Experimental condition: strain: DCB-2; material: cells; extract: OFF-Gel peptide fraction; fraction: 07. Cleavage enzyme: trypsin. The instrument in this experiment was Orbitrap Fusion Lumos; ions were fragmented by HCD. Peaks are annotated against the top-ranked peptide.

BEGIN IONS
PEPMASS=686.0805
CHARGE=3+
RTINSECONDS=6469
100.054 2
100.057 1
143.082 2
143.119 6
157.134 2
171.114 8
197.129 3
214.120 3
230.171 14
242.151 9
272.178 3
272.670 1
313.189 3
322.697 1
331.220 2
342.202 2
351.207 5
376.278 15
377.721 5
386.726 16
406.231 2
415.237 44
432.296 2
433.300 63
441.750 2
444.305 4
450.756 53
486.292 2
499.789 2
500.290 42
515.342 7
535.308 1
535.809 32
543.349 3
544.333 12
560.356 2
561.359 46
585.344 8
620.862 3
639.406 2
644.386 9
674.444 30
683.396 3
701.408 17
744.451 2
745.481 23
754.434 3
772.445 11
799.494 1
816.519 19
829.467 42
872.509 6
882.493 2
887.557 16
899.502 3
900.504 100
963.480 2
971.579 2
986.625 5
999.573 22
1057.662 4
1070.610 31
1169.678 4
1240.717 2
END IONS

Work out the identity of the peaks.
376.278 [y1], 433.300 [y2], 561.359 [y3], 674.444 [y4], 745.481 [y5], 816.519 [y6], 887.557 [y7], 986.625 [y8], 1057.662 [y9], 331.220 [b1], 444.305 [b2], 515.342 [b3], 644.386 [b4], 701.408 [b5], 772.445 [b6], 829.467 [b7], 900.504 [b8], 999.573 [b9], 1070.610 [b10], 1169.678 [b11], 1240.717 [b12], 543.349 [y3-18], 544.333 [y3-17], 272.670 [y3-17^2], 799.494 [y6-17], 683.396 [b5-18], 754.434 [b6-18], 882.493 [b8-18], 744.451 [a6], 872.509 [a8], 971.579 [a9], 143.082 [internal-AA], 143.119 [internal-AV-28], 171.114 [internal-AV], 214.120 [internal-AAA], 242.151 [internal-LQ], 313.189 [internal-ALQ], 230.171 [cleaved tag]

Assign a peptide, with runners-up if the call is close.
[TMT6plex]-TLAEGAGAVAVAAALQGK[TMT6plex] 99%

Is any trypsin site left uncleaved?
No missed cleavages.

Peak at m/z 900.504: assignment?
m/z 900.504 is due to b8, that is, the first 8 residues (TLAEGAGA), charge 1+.

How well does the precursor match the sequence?
Theoretical m/z 686.0771; mass error +5.0 ppm.

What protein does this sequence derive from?
threonine ammonia-lyase (Dhaf_1079, B8FZR5), residues 275 to 292.